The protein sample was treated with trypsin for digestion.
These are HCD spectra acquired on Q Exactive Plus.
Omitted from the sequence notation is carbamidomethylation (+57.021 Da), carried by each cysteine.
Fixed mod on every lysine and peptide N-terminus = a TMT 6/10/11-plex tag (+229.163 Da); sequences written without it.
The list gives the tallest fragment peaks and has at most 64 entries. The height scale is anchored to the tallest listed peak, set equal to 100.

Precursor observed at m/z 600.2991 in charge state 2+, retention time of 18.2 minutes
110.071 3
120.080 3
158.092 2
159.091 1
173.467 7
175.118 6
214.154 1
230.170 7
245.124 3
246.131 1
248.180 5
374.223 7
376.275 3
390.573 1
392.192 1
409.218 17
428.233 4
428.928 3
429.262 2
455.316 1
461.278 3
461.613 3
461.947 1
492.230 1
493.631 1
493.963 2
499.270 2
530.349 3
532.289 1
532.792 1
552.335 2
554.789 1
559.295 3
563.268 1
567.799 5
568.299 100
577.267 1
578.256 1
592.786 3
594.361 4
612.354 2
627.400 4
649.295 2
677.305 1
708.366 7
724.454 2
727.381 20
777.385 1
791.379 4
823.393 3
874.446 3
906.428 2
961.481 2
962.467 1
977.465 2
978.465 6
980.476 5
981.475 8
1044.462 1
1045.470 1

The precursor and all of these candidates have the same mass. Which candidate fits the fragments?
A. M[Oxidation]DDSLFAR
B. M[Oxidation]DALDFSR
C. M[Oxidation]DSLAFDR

Option B. b and y ion matches: 4 for A, 7 for B and 4 for C.

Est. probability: 99%
Fragment assignments:
y1: 175.118
y3: 409.218
y6: 708.366
y7: 823.393
b2: 492.230
b3: 563.268
b5: 791.379
y1-17: 158.092
y2-17: 245.124
y3-17: 392.192
b2-64: 428.233
b3-64: 499.270
b4-64: 612.354
b5-64: 727.381
b6-64: 874.446
b7-64: 961.481
precursor-64^2+: 568.299
Imm-F: 120.080
tag ion: 230.170